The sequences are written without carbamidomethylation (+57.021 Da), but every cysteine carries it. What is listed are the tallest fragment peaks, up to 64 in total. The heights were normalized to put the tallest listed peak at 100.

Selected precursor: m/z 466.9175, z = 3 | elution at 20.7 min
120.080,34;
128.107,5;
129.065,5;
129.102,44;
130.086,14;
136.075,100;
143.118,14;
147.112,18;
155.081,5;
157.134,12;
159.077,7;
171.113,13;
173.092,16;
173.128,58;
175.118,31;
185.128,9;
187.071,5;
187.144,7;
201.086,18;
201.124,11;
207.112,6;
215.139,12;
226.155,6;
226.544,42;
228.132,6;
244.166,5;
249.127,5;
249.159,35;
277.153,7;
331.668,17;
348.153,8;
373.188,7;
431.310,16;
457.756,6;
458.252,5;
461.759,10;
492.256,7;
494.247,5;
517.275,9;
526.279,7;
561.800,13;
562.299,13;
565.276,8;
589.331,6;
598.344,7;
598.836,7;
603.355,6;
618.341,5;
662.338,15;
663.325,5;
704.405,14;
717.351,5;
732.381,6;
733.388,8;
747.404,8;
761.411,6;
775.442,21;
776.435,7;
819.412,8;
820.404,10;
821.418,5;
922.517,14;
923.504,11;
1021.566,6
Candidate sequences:
1) YLAEFASGEKRK (confidence 99%)
Modified residues: none; Formula: C63H99N17O19; Precursor mass error: +0.3 ppm; Intensity explained: 44%; Bonds covered: 8 of 11; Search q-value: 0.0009; Measured neutral mass: 1397.731 Da
Annotated peaks:
120.080,34 (Imm-F);
128.107,5 (?);
129.065,5 (?);
129.102,44 (y1-H2O+);
130.086,14 (y1-NH3+);
136.075,100 (Imm-Y);
143.118,14 (?);
147.112,18 (y1+);
155.081,5 (?);
157.134,12 (?);
159.077,7 (?);
171.113,13 (?);
173.092,16 (?);
173.128,58 (?);
175.118,31 (?);
185.128,9 (?);
187.071,5 (?);
187.144,7 (?);
201.086,18 (?);
201.124,11 (?);
207.112,6 (?);
215.139,12 (?);
226.155,6 (?);
226.544,42 (?);
228.132,6 (?);
244.166,5 (?);
249.127,5 (?);
249.159,35 (a2+);
277.153,7 (b2+);
331.668,17 (?);
348.153,8 (AEF internal);
373.188,7 (?);
431.310,16 (y3+);
457.756,6 (?);
458.252,5 (?);
461.759,10 (y8++);
492.256,7 (?);
494.247,5 (?);
517.275,9 (y9-H2O++);
526.279,7 (y9++);
561.800,13 (y10++);
562.299,13 (y10++ 13C);
565.276,8 (?);
589.331,6 (?);
598.344,7 (?);
598.836,7 (?);
603.355,6 (?);
618.341,5 (y11++);
662.338,15 (?);
663.325,5 (?);
704.405,14 (y6+);
717.351,5 (?);
732.381,6 (?);
733.388,8 (?);
747.404,8 (?);
761.411,6 (?);
775.442,21 (y7+);
776.435,7 (?);
819.412,8 (?);
820.404,10 (?);
821.418,5 (?);
922.517,14 (y8+);
923.504,11 (?);
1021.566,6 (?)

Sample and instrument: Experimental condition: material: tomb wall material. The enzyme used for digestion was trypsin. Acquisition: HCD on Orbitrap Exploris 480.